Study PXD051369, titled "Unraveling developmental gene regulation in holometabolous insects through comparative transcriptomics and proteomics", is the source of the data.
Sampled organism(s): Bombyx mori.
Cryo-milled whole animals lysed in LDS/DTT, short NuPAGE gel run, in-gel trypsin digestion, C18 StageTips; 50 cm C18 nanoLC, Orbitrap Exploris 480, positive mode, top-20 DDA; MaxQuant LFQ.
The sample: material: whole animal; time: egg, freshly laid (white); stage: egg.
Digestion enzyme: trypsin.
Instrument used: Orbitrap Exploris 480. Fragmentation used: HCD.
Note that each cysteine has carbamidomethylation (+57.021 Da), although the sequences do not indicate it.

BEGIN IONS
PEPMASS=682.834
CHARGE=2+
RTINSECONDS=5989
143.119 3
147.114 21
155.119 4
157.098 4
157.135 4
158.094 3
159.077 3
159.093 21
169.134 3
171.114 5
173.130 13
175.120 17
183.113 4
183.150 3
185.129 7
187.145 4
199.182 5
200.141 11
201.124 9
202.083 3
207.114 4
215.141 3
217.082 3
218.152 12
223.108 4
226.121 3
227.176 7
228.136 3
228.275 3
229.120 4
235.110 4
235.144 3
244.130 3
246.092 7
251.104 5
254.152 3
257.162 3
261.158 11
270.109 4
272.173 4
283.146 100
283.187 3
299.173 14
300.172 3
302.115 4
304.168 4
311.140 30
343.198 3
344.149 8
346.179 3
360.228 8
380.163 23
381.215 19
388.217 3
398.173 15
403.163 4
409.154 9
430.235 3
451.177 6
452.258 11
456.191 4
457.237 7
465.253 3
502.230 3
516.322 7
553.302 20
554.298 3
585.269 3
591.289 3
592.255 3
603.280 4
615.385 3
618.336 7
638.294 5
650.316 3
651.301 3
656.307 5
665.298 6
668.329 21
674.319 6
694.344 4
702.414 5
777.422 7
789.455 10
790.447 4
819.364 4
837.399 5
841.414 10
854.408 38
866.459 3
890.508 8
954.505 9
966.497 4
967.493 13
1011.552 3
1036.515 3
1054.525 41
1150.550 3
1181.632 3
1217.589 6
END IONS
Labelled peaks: 283.15 a2, 1054.53 y9, 854.41 y7, 311.14 b2, 380.16 b3-H2O, 668.33 y6, 159.09 imm. W, 147.11 y1, 553.30 y5, 381.22 y3, 398.17 b3, 967.49 y8, 218.15 y2, 200.14 y2-H2O, 452.26 y4, 201.12 y2-NH3, 674.32 p-NH3²⁺, 1217.59 y10, 251.10 internal-YS, 223.11 internal-YS-CO, 403.16 internal-WDT, 235.11 internal-AY, 207.11 internal-AY-CO, 302.12 internal-WD, 217.08 internal-DT, 300.17 internal-LW, 1036.52 y9-H2O, 502.23 internal-SLWD, 650.32 y6-H2O, 651.30 y6-NH3
Best candidate: FYSLWDTAYAK [0.99]
Calculated mass: 1363.6449 Da
Intensity explained: 56%
Cleavages seen: 10 of 10
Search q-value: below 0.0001
Order taken from the database: none